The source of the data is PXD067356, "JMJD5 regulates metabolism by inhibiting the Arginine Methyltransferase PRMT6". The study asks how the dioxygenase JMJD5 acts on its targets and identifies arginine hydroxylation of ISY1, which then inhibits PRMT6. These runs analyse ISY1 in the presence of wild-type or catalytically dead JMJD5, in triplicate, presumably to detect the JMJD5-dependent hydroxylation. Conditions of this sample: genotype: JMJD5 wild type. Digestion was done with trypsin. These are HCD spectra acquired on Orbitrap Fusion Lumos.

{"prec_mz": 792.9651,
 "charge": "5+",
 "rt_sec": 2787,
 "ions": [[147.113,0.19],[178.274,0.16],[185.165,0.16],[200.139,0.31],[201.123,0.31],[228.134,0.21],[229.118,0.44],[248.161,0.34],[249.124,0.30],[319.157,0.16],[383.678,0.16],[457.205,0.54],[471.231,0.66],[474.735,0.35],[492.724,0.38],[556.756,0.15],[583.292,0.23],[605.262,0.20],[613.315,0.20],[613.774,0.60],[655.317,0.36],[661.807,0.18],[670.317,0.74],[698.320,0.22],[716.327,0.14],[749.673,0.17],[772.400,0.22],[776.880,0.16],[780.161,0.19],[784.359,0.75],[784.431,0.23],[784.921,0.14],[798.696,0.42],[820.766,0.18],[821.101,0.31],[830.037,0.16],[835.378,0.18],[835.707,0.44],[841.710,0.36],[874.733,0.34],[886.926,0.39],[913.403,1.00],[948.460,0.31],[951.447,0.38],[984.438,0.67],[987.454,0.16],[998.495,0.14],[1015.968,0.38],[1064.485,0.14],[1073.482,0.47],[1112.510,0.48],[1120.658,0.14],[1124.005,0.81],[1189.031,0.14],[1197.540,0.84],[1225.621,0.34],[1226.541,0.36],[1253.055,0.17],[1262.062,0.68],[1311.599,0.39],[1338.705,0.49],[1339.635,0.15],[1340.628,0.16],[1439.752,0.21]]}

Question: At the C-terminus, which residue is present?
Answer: That is lysine (K).

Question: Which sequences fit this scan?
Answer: {"ARENPSEEAQNLVEFTDEEGYGRYLDLHDC[+57.0215]YLK": "99%"}

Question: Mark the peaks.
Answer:
* 147.11 = y1
* 583.29 = y4
* 698.32 = y5
* 835.38 = y6
* 948.46 = y7
* 474.74 = y7(2+)
* 776.88 = y12(2+)
* 886.93 = y14(2+)
* 951.45 = y15(2+)
* 1015.97 = y16(2+)
* 1073.48 = y17(2+)
* 1124.01 = y18(2+)
* 749.67 = y18(3+)
* 1197.54 = y19(2+)
* 798.70 = y19(3+)
* 1262.06 = y20(2+)
* 841.71 = y20(3+)
* 471.23 = b4
* 655.32 = b6
* 784.36 = b7
* 913.40 = b8
* 457.21 = b8(2+)
* 984.44 = b9
* 492.72 = b9(2+)
* 556.76 = b10(2+)
* 1226.54 = b11
* 613.77 = b11(2+)
* 1339.64 = b12
* 670.32 = b12(2+)
* 1311.60 = b23(2+)
* 874.73 = b23(3+)
* 1064.49 = y17-H2O(2+)
* 1189.03 = y19-NH3(2+)
* 1253.06 = y20-H2O(2+)
* 319.16 = b6-H2O(2+)
* 383.68 = b7-H2O(2+)
* 605.26 = b11-NH3(2+)
* 661.81 = b12-NH3(2+)
* 200.14 = int. NL-CO
* 201.12 = int. VE-CO
* 228.13 = int. NL
* 229.12 = int. VE
* 249.12 = int. FT
* 1340.63 = b12 13C

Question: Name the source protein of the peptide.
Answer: Splicing factor 3A subunit 3 (SF3A3, Q12874, Homo sapiens), residues 116 to 148 (other genes whose proteins hold it: 1).